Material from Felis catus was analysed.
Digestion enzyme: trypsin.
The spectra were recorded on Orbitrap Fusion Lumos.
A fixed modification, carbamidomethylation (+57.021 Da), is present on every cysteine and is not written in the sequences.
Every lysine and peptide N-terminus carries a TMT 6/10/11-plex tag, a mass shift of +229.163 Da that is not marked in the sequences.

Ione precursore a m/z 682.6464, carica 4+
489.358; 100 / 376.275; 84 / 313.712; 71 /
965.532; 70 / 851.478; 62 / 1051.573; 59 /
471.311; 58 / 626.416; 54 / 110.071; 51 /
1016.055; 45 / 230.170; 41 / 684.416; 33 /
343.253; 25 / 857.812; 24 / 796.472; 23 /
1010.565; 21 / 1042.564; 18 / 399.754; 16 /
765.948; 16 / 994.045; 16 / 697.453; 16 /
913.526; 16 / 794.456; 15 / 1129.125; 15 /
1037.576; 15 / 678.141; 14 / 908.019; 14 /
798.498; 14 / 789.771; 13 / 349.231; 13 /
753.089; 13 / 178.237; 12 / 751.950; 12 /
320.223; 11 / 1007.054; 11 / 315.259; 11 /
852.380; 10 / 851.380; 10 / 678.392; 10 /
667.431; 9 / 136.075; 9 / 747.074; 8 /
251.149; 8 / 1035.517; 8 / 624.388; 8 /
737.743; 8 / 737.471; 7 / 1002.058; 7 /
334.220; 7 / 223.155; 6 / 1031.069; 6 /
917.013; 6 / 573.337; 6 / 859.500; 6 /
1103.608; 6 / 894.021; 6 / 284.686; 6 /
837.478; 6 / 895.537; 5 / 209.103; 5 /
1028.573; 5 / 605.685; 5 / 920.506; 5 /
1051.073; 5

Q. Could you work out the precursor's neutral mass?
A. Take the m/z, subtract 1.00728, multiply what remains by 4, and you get 2726.556 Da.

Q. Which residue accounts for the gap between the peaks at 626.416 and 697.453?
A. The interval measures 71.037 and matches alanine (A), residue mass 71.037.

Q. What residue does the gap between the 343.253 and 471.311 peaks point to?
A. Gap: 128.058 | Match: glutamine (Q) | Residue mass: 128.059

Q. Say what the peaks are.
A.
y(1)	376.275
y(2)	489.358
y(3)	626.416
y(3)^2	313.712
y(4)	697.453
y(4)^2	349.231
y(5)	798.498
y(5)^2	399.754
y(6)	913.526
y(11)^2	859.500
y(11)^3	573.337
y(12)^2	917.013
y(14)^2	1031.069
y(16)^2	1129.125
y(16)^3	753.089
b(1)	343.253
b(2)	471.311
b(4)	667.431
b(5)	796.472
b(6)	895.537
b(7)	1010.565
b(8)^2	684.416
b(9)^2	765.948
b(10)^2	794.456
b(11)^2	851.478
b(12)^2	908.019
b(13)^2	965.532
b(14)^2	1016.055
b(15)^2	1051.573
b(16)^3	747.074
b(14)-18^2	1007.054
b(15)-18^2	1042.564
a(1)	315.259
precursor-18^4	678.141
precursor-17^4	678.392
int. AH	209.103
int. HL-28	223.155
int. HL	251.149
imm H	110.071
imm Y	136.075
whole tag	230.170

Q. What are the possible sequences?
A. IQPVEVDKYGNIDTAHLK
Probability correct: 0.99
Alternative assignments: n/a

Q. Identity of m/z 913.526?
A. The annotation at m/z 913.526 is y(6), which stands for the last 6 residues (DTAHLK), charge 1+.